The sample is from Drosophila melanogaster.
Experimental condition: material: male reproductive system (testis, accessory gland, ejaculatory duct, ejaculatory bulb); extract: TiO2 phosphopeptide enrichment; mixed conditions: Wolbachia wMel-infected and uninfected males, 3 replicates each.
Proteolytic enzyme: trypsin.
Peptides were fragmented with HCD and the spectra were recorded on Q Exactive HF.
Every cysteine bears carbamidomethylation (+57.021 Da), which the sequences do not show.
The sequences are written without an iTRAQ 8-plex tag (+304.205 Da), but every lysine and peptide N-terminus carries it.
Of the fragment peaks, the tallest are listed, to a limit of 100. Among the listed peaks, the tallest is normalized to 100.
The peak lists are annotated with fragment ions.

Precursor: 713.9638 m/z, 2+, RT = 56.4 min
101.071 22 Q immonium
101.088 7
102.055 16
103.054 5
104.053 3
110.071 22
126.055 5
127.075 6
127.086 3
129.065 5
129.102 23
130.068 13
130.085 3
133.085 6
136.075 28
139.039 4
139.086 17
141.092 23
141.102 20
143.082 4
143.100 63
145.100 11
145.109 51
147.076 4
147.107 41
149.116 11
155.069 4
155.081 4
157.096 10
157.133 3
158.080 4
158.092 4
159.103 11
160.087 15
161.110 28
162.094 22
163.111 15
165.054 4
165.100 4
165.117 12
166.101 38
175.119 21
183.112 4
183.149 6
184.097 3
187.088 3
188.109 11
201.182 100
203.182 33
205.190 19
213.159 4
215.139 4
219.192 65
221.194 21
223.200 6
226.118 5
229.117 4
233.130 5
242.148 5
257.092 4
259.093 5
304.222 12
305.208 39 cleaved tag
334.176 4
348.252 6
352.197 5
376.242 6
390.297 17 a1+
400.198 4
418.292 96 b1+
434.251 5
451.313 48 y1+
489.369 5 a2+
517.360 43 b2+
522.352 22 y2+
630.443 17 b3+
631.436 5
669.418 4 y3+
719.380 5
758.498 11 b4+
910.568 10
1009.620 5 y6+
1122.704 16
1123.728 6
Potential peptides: {"LVLQFAK": "99%"}
Modified residues: only the fixed ones
Molecular formula: C54[13C]14H115N15[15N]2O15
Precursor mass error: -2.7 ppm
Matched intensity: 25%
Bond coverage: 6 of 6
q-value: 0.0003
Protein match: E1 ubiquitin-activating enzyme (Uba1, Q8T0L3)
Location: 520-526
Order not fixed by the main ion series: none